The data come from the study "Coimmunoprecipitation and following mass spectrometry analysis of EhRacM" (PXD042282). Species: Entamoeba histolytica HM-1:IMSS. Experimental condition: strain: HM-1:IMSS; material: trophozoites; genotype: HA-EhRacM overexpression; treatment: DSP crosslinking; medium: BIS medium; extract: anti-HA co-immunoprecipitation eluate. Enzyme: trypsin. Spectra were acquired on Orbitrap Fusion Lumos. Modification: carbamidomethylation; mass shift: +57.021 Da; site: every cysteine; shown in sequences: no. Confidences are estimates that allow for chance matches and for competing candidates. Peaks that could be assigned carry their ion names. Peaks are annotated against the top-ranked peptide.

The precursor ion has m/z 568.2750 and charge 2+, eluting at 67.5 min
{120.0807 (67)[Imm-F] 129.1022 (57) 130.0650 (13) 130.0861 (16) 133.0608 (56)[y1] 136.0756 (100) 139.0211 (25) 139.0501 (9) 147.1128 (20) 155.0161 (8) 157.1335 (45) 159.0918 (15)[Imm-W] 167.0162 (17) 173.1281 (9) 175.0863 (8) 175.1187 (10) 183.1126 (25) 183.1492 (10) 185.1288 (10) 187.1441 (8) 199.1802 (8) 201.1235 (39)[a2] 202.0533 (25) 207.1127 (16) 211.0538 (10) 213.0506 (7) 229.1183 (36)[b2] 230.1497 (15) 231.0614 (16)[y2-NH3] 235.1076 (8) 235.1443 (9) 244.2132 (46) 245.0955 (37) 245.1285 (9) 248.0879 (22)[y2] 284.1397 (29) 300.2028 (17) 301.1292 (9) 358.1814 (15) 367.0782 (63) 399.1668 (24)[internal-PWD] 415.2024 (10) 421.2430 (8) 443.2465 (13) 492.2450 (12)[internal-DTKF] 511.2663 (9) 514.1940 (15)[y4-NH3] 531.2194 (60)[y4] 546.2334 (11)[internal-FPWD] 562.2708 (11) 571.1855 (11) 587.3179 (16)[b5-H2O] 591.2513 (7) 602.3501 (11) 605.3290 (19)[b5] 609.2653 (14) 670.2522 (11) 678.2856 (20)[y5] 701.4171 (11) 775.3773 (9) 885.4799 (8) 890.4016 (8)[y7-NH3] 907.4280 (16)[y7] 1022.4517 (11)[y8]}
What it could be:
  LDTKFPWDN - very strong, 99%
Calculated monoisotopic mass: 1134.5346 Da
Precursor error: +0.8 ppm
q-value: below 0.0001
Species: Entamoeba histolytica